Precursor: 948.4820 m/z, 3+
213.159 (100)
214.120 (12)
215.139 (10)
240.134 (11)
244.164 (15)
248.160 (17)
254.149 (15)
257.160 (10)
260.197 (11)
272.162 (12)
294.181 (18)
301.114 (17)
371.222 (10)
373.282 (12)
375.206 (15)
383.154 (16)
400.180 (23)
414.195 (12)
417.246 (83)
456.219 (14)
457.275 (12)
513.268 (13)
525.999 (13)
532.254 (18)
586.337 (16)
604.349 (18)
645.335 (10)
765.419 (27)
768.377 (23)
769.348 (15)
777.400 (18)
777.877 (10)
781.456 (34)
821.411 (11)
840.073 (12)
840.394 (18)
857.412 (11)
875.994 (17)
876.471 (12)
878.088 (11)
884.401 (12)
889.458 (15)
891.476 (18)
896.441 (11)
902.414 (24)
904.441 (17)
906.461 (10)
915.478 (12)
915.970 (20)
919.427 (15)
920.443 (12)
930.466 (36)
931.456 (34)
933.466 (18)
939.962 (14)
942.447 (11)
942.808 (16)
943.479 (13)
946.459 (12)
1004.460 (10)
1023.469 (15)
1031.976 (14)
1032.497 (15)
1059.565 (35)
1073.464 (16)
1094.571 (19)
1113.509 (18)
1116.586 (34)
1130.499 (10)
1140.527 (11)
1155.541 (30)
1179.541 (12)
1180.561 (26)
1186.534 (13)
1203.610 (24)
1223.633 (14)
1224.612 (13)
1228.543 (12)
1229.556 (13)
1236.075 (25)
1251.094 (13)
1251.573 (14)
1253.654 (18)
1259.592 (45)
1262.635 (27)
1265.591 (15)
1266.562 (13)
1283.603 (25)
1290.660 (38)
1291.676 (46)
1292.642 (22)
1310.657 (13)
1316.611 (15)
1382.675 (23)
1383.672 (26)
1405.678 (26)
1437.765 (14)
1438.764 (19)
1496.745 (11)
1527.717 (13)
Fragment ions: b2 (213.159), y2 (260.197), y3 (373.282), int PSRD (456.219), b14-H2O++ (768.377), b14++ (777.400), b7 (781.456), y8 (891.476), prec-NH3+++ (942.808), y20-NH3++ (1023.469), y20++ (1031.976), y10 (1059.565), b10 (1094.571), y11 (1116.586), y12 (1203.610), b11 (1223.633), b24++ (1236.075), y24-NH3++ (1251.094), y24++ (1259.592), b25-H2O++ (1283.603), y13 (1290.660), b25++ (1292.642), b12 (1310.657), y14 (1405.678), b13 (1438.764)
Candidate: LVIPSRDPTDESKDSSGPANSTTDLLK, 99%
Mods: none | Elemental formula: C119H199N33O47 | Error: +1.6 ppm | Matched intensity: 33% | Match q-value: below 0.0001 | Order not shown by the fragments: L1-V2, P4-D7, P8-D10, P18-A19, N20-D24, L26-K27

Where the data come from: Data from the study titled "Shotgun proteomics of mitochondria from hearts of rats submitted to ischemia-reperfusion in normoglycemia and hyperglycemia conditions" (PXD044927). The sample under study is from Rattus norvegicus. Sample conditions: material: cardiac mitochondria; treatment: ex vivo ischemia-reperfusion; medium: hyperglycemic Krebs-Henseleit buffer. Enzymatic digestion was performed using trypsin. Data acquired on Q Exactive HF.